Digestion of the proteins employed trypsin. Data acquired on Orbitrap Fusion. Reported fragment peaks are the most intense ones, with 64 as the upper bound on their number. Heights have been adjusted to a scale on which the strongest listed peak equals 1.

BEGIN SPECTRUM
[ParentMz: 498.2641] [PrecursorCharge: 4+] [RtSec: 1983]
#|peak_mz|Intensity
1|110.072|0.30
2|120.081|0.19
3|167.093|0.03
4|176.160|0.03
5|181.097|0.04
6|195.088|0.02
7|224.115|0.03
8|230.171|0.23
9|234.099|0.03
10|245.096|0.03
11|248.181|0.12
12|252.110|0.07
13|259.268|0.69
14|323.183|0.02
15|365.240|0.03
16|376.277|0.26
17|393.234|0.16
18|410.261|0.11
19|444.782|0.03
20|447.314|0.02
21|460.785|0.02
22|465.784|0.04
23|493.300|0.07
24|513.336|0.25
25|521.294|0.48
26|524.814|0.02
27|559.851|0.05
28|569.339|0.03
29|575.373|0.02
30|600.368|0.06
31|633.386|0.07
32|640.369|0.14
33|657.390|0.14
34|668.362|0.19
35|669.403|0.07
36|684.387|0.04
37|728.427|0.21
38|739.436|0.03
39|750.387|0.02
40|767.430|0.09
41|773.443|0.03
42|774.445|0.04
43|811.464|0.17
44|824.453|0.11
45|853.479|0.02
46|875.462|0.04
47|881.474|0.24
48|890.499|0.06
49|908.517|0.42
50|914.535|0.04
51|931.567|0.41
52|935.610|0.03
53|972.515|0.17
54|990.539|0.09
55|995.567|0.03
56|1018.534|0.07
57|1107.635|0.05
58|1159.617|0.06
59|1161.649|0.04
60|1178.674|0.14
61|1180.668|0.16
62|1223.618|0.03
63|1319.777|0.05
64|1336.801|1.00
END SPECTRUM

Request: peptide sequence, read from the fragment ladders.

The precursor ion (m/z 498.2641, charge 4+) has a neutral mass of 1989.027 Da.

Starting from water plus a proton (19.018), the y series reads from the C-terminus:
y1 376.277: +357.259 = K(+229.16)
y2 513.336: +137.059 = H
y3 600.368: +87.032 = S
y4 657.390: +57.022 = G
y5 728.427: +71.037 = A
y6 875.462: +147.035 = M(+15.99)
y7 972.515: +97.053 = P
y 1223.618: +251.103 = a gap that fits H + N (order open)
Spacing between the final y ion and MH+: 766.42 = residues left unassigned

Reading from the N-terminal end, the b series starts at a proton (1.007):
b1 393.234: +392.227 = Y with the terminal +229.16
b2 521.294: +128.060 = Q
b3 668.362: +147.068 = F
b4 767.430: +99.068 = V
b5 824.453: +57.023 = G
b6 881.474: +57.021 = G
b7 1018.534: +137.060 = H

The peptide in the match is (tmt)-YQFVGGHPM(ox)AGSHK(tmt), at 1989.030 Da by calculation.

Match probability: 0.99
Explained peaks:
mz,ion
521.294,b2
908.517,y7-CH4SO
110.072,imm. H
376.277,y1
513.336,y2
881.474,b6
230.171,intact tag
728.427,y5
668.362,b3
120.081,imm. F
972.515,y7
811.464,y6-CH4SO
393.234,b1
640.369,a3
657.390,y4
824.453,b5
990.539,a7
767.430,b4
252.110,internal GGH
1018.534,b7
493.300,a2
600.368,y3
1159.617,y10-CH4SO
875.462,y6
1223.618,y10
245.096,internal PM(ox)
365.240,a1
167.093,internal GH-CO
739.436,a4
853.479,a6
195.088,internal GH